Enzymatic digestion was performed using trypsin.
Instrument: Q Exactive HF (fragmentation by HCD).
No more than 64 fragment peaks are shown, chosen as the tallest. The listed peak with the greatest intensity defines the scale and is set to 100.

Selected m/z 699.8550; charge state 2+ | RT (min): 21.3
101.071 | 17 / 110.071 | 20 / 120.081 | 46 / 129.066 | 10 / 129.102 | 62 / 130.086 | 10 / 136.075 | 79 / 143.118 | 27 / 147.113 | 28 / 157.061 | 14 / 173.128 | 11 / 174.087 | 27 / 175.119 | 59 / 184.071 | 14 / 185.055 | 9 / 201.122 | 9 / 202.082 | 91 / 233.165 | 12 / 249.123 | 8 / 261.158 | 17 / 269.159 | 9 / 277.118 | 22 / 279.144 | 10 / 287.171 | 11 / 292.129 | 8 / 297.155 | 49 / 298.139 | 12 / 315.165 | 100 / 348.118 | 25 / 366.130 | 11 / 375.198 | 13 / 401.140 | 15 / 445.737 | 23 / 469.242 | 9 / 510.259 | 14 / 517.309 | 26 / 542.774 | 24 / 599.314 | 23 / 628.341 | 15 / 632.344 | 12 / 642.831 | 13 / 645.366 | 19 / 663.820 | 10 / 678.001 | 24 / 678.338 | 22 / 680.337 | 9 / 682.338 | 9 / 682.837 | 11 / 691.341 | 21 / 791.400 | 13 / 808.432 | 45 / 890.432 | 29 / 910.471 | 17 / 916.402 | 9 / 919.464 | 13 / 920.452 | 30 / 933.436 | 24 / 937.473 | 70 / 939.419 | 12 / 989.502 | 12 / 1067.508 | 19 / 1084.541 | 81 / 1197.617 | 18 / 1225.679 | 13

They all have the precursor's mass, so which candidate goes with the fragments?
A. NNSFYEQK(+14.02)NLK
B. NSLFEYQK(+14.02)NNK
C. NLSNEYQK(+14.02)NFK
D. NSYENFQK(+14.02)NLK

The answer is B, NSLFEYQK(+14.02)NNK. Count the b and y ions that match: 2 for A, 15 for B, 5 for C and 5 for D.

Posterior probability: 0.90
Peak labels:
- 101.071: imm(Q)
- 120.081: imm(F)
- 129.102: y1-H2O
- 130.086: y1-NH3
- 136.075: imm(Y)
- 147.113: y1
- 173.128: int SL-CO
- 174.087: a2
- 184.071: b2-H2O
- 185.055: b2-NH3
- 201.122: int SL
- 202.082: b2
- 249.123: int FE-CO
- 261.158: y2
- 277.118: int FE
- 287.171: a3
- 292.129: int YQ
- 297.155: b3-H2O
- 298.139: b3-NH3
- 315.165: b3
- 375.198: y3
- 469.242: y7++
- 517.309: y4
- 542.774: y8++
- 599.314: y9++
- 628.341: y5-NH3
- 642.831: y10++
- 645.366: y5
- 691.341: p-NH3++
- 791.400: y6-NH3
- 808.432: y6
- 919.464: y7-H2O
- 920.452: y7-NH3
- 937.473: y7
- 1067.508: y8-NH3
- 1084.541: y8
- 1197.617: y9